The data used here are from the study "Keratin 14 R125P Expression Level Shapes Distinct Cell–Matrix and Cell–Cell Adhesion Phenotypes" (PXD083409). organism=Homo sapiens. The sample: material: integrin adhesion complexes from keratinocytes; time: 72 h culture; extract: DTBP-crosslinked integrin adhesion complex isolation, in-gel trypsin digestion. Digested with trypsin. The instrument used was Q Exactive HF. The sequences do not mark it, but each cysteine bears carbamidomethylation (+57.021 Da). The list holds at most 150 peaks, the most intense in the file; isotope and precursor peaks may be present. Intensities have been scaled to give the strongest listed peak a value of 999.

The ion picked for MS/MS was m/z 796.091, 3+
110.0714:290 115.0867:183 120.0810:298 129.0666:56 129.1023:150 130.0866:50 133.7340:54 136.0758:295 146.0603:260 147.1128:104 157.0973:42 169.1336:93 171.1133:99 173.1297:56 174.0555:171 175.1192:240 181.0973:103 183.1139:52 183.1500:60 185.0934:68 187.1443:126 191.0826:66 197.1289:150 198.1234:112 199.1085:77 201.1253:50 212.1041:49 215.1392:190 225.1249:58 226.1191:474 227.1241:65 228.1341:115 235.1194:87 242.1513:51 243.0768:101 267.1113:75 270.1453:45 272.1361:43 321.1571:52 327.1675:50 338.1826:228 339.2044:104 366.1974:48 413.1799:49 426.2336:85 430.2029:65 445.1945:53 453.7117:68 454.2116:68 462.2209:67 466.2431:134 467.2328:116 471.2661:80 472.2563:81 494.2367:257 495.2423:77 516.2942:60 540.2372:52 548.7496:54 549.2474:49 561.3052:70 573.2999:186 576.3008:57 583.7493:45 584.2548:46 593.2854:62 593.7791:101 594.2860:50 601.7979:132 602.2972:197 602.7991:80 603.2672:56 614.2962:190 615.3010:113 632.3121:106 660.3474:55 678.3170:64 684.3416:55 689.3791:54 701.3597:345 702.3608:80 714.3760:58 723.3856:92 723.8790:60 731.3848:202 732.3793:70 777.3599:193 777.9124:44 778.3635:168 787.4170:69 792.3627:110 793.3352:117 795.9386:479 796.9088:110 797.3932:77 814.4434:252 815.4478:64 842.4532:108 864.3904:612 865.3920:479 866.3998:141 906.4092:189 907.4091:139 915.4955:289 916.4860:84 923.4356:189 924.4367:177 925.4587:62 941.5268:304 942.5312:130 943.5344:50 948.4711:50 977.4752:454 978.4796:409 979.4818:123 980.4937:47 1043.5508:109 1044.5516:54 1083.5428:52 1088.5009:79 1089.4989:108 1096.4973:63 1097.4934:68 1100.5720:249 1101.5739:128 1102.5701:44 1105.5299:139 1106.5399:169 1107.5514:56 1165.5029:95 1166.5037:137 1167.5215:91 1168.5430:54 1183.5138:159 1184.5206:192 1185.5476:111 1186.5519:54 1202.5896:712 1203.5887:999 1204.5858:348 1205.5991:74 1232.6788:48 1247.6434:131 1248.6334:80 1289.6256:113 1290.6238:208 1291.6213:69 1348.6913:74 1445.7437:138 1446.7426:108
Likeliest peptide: VPTQPHAPIPTFGQTIQTT(-18.01)VDR
Confidence in the match: toss-up, 40%
Not ruled out: VPTQPHAPIPTFGQTIQTTVD(-18.01)R [toss-up, 40%]; VPTQPHAPIPTFGQTIQT(-18.01)TVDR [long shot, 5%]
The doubt is over which residue is modified.
Explained peaks (first sequence): y1 175.1192; y4 472.2563; y5 573.2999; y6 701.3597; y7 814.4434; y8 915.4955; y9 1043.5508; y10 1100.5720; y11 1247.6434; y12 1348.6913; y13 1445.7437; b2 197.1289; b4 426.2336; b6 660.3474; b7 731.3848; b7^2+ 366.1974; b9 941.5268; b9^2+ 471.2661; y2-H2O 272.1361; y10-NH3 1083.5428; y13-H2O^2+ 714.3760; b11-H2O^2+ 561.3052; b15-H2O^2+ 777.9124; a2 169.1336; internal-PTQ 327.1675; internal-PHAPI 516.2942; internal-PTQPHA 632.3121; Imm-H 110.0714; Imm-F 120.0810; y6 M+1 702.3608; y7 M+1 815.4478; b9 M+1 942.5312; b9 M+2 943.5344; y9 M+1 1044.5516; y10 M+1 1101.5739; y10 M+2 1102.5701; y13 M+1 1446.7426